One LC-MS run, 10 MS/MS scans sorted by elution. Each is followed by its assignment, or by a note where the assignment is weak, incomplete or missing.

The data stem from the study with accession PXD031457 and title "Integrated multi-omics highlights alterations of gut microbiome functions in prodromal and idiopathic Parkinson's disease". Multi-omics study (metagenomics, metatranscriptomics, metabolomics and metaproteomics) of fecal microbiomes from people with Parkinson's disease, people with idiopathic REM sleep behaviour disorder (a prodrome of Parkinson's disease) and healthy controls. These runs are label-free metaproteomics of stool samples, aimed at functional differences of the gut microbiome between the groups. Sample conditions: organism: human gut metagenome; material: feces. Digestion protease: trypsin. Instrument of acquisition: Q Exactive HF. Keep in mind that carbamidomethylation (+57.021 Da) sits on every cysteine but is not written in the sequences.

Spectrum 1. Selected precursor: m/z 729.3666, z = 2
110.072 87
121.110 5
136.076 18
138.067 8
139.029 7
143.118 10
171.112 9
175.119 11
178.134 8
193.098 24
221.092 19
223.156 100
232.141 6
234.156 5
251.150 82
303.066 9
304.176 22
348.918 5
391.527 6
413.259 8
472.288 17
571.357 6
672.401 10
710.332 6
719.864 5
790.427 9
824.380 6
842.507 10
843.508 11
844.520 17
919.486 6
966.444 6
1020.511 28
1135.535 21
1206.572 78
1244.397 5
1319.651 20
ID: HLADTESCVIVGR selected as M+1 - very high, 99%
PTMs: only the fixed ones; Bonds covered: 7 of 12
Annotation:
223.16  a2
110.07  immonium H
251.15  b2
1206.57  y11
1020.51  y9
304.18  b3-H2O
1135.54  y10
1319.65  y12
175.12  y1
790.43  y7
232.14  y2
719.86  p-H2O^2+

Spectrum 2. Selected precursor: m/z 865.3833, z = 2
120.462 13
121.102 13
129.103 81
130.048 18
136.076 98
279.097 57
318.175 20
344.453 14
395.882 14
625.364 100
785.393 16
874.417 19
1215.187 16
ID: YDYQEVM(ox)CPPIGNK - high, 90%
PTMs: oxidation on M7; Error: +1.9 ppm; Bonds covered: 4 of 13
Annotation:
625.36  y6
136.08  immonium Y
129.10  y1-H2O
279.10  b2
318.18  y3
785.39  y7

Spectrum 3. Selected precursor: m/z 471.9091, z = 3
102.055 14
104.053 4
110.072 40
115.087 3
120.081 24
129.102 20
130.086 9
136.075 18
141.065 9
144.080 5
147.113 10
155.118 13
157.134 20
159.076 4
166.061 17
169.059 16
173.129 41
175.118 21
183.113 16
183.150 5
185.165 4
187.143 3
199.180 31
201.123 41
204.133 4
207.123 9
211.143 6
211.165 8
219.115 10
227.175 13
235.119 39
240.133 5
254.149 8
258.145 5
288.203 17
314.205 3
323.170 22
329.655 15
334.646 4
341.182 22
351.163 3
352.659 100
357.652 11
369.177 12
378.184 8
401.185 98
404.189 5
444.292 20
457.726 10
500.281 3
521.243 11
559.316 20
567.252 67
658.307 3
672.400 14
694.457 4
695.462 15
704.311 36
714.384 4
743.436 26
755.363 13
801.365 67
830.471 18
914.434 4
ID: EGSLLLPHYNS(fo)R - low, 45%; else EGSILLPHYNS(fo)R - low, 45%
The sequence fits with Ile and with Leu.
Annotation, assuming the first:
352.66  y5^2+
401.19  y6^2+
567.25  y4
801.37  y6
173.13  int. SL-CO
201.12  int. SL
110.07  immonium H
235.12  int. PH
704.31  y5
199.18  int. LL-CO
175.12  y1
136.08  immonium Y
183.11  int. SL-H2O
169.06  b2-H2O
102.06  a1
227.18  int. LL
369.18  b4-H2O
457.73  y7^2+
207.12  int. PH-CO
211.14  int. LP
404.19  y3
240.13  int. GSL-H2O
183.15  int. LP-CO
258.15  int. GSL
159.08  a2
314.21  int. SLL

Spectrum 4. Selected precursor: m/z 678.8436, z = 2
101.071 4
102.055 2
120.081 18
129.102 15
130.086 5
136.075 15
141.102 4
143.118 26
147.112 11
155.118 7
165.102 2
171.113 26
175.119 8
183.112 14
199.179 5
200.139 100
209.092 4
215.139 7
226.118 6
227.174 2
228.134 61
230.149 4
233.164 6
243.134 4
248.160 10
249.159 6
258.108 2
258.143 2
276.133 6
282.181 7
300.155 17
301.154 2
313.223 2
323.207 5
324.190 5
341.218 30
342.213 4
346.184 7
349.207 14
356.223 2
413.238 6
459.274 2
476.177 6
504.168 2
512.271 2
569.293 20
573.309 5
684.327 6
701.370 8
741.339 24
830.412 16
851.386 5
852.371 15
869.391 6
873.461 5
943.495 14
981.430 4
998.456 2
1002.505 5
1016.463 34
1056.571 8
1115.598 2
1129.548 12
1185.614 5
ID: NLIFQGDGYTTK - very high, 99%
PTMs: none; Error: +0.4 ppm; Bonds covered: 9 of 11; Cleavage: one end was not made by the enzyme
Annotation:
200.14  a2
228.13  b2
1016.46  y9
341.22  b3
741.34  y7
569.29  y5
120.08  immonium F
136.08  immonium Y
129.10  y1-H2O
852.37  y8-NH3
349.21  y3
1129.55  y10
147.11  y1
248.16  y2
869.39  y8
276.13  int. FQ
323.21  b3-H2O
199.18  int. LI-CO
324.19  b3-NH3
130.09  y1-NH3
851.39  y8-H2O
230.15  y2-H2O
101.07  immonium Q
227.17  int. LI
998.46  y9-H2O
512.27  y4
313.22  a3

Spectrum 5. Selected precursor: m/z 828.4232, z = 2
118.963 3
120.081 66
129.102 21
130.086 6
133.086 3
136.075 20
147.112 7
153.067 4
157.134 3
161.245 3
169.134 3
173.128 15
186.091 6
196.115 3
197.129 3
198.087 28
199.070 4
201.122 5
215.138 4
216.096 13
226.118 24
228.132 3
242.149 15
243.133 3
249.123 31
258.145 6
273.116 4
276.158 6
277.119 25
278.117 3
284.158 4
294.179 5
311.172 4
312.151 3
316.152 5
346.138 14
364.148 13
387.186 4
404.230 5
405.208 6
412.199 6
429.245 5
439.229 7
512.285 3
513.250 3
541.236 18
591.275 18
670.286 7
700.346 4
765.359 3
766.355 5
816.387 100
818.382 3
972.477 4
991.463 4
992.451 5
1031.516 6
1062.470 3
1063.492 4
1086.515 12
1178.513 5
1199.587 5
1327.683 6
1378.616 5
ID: unidentified

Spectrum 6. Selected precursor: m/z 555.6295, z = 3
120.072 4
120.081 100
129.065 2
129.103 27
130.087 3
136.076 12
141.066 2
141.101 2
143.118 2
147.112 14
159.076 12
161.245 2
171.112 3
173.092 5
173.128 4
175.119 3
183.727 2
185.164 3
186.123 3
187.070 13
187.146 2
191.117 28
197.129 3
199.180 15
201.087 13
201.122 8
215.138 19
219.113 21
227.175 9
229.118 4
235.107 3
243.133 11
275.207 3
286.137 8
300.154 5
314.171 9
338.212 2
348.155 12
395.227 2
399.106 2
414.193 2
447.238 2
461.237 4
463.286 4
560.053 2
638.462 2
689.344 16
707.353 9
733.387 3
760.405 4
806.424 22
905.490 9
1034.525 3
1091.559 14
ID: FAELLGEVVT(fo)DSTKK - high, 85%
PTMs: formylation on T10; Error: -0.1 ppm; Bonds covered: 11 of 14
Annotation:
120.08  immonium F
191.12  a2
129.10  y1-H2O
806.42  y7
219.11  b2
215.14  int. EL-CO
689.34  y6-H2O
199.18  int. LL-CO
1091.56  y10
147.11  y1
187.07  int. GE
201.09  int. AE
348.16  b3
159.08  int. GE-CO
243.13  int. EL
905.49  y8
227.18  int. LL
314.17  int. AEL
707.35  y6
201.12  int. EV-CO
286.14  int. GEV
300.15  int. LGE
173.09  int. AE-CO
463.29  y4
461.24  b4
229.12  int. EV
1034.53  y9
130.09  y1-NH3
171.11  int. LG
275.21  y2
143.12  int. LG-CO

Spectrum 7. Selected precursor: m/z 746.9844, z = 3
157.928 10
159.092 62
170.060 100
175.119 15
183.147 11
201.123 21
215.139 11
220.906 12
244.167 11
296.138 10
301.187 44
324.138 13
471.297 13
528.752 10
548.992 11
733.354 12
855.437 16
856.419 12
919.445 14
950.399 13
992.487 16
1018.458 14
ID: WPGGCFADEYHWM(ox)DGIGPK - high, 90%
PTMs: oxidation on M13; Error: +0.7 ppm; Bonds covered: 6 of 18
Annotation:
159.09  immonium W
301.19  y3
855.44  y8-CH4SO
919.45  y8
471.30  y5
733.35  y7
244.17  y2
528.75  y9^2+

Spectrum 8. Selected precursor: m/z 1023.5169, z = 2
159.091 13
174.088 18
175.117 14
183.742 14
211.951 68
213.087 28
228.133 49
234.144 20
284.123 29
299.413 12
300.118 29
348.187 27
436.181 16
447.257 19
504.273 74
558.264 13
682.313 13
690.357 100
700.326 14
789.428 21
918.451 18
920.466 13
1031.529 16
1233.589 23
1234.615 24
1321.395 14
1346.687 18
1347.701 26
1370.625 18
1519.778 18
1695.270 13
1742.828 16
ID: INSPDATLDSLEVWGVNSK selected as M+1 - very high, 99%
PTMs: none; Bonds covered: 10 of 18
Annotation:
690.36  y6
504.27  y5
228.13  b2
284.12  int. PDA
300.12  int. SPD
213.09  int. PD
348.19  y3
1347.70  y12 13C
1233.59  y11
789.43  y7
234.14  y2
447.26  y4
918.45  y8
1346.69  y12
682.31  b7-NH3
159.09  immonium W

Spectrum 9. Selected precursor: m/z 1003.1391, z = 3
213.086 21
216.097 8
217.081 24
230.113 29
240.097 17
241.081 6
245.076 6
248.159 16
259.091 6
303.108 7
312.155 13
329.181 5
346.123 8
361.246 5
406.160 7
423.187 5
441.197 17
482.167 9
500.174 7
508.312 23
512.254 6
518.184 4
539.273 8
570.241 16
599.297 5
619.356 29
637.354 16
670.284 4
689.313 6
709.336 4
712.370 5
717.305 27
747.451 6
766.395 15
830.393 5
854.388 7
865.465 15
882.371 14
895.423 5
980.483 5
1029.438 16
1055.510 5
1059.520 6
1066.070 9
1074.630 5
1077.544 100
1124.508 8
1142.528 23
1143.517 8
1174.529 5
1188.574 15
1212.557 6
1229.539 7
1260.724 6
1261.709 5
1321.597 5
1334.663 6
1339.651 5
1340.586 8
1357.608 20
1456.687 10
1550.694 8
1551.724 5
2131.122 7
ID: EDWSLGGHFLSQVSEEQPDVEEFITK selected as M+1 - very high, 99%
PTMs: none; Bonds covered: 18 of 25
Annotation:
1077.54  y9
619.36  y5-H2O
717.31  int. PDVEEF
217.08  a2
508.31  y4
1142.53  b10
213.09  int. PD
1357.61  b12
441.20  int. PDVE
248.16  y2
637.35  y5
1029.44  b9
570.24  int. PDVEE
1188.57  y21^2+
865.47  y7
766.40  y6
882.37  b8
312.16  int. PDV
1456.69  b13
216.10  int. SQ
539.27  y9^2+
1550.69  y13
346.12  int. SEE
1124.51  b10-H2O
1340.59  b12-NH3
406.16  int. EEF
500.17  b4-H2O
1229.54  b11
259.09  int. EE
245.08  b2
1334.66  y11
241.08  int. EE-H2O
1059.52  y9-H2O
980.48  y8
361.25  y3
329.18  int. LSQ
518.18  b4
670.28  b6-H2O

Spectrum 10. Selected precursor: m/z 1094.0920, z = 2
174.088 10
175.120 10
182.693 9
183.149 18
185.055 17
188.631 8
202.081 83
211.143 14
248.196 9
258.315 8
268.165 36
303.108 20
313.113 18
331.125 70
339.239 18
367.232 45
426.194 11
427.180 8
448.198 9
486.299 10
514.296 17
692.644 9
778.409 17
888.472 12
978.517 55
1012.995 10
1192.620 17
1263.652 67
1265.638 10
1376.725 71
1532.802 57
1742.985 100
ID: NSELPIGVIAVDSIYTPIER selected as M+1 - very high, 99%
PTMs: none; Bonds covered: 11 of 19
Annotation:
1742.99  y16
202.08  b2
1376.73  y12
331.13  b3
1263.65  y11
1532.80  y14
978.52  y8
367.23  int. PIGV
268.17  int. PIG
183.15  int. LP-CO
313.11  b3-H2O
778.41  y6
1192.62  y10
514.30  y4
185.06  b2-NH3
211.14  int. LP
426.19  b4-H2O
174.09  a2
175.12  y1
427.18  b4-NH3